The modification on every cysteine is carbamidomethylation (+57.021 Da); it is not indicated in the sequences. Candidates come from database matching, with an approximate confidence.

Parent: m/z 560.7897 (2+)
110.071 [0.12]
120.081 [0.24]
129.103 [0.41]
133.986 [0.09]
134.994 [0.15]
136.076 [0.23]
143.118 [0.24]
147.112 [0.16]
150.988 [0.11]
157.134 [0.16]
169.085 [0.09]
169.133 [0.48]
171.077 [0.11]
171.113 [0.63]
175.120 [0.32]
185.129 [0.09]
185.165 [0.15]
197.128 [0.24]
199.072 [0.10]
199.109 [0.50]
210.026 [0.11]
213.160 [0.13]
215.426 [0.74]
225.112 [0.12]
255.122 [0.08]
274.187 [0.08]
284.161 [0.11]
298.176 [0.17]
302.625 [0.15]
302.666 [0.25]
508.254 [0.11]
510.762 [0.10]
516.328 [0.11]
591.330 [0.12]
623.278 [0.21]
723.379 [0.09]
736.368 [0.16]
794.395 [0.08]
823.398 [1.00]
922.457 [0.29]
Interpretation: TPVSLDM(diox)LGR - fairly confident, 85%
Modifications: dioxidation on M7
Elemental formula: C46H81N13O17S
Precursor mass error: +4.8 ppm
Matched intensity: 40%
Measured neutral mass: 1119.565 Da
Explained peaks:
110.071 [0.12] unknown
120.081 [0.24] unknown
129.103 [0.41] unknown
133.986 [0.09] unknown
134.994 [0.15] unknown
136.076 [0.23] unknown
143.118 [0.24] unknown
147.112 [0.16] unknown
150.988 [0.11] unknown
157.134 [0.16] unknown
169.085 [0.09] unknown
169.133 [0.48] unknown
171.077 [0.11] unknown
171.113 [0.63] a2+
175.120 [0.32] y1+
185.129 [0.09] unknown
185.165 [0.15] unknown
197.128 [0.24] unknown
199.072 [0.10] unknown
199.109 [0.50] b2+
210.026 [0.11] unknown
213.160 [0.13] unknown
215.426 [0.74] unknown
225.112 [0.12] unknown
255.122 [0.08] unknown
274.187 [0.08] unknown
284.161 [0.11] internal PVS
298.176 [0.17] b3+
302.625 [0.15] unknown
302.666 [0.25] unknown
508.254 [0.11] y4+
510.762 [0.10] unknown
516.328 [0.11] unknown
591.330 [0.12] unknown
623.278 [0.21] y5+
723.379 [0.09] unknown
736.368 [0.16] y6+
794.395 [0.08] unknown
823.398 [1.00] y7+
922.457 [0.29] y8+

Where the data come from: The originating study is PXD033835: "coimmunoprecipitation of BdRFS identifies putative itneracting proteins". Organism(s): Brachypodium distachyon. Sample details: material: leaf; health: healthy; extract: co-immunoprecipitation eluate, in-gel trypsin digest. Digestion: trypsin. The mass spectrometer used was Q Exactive HF, with HCD as the fragmentation method.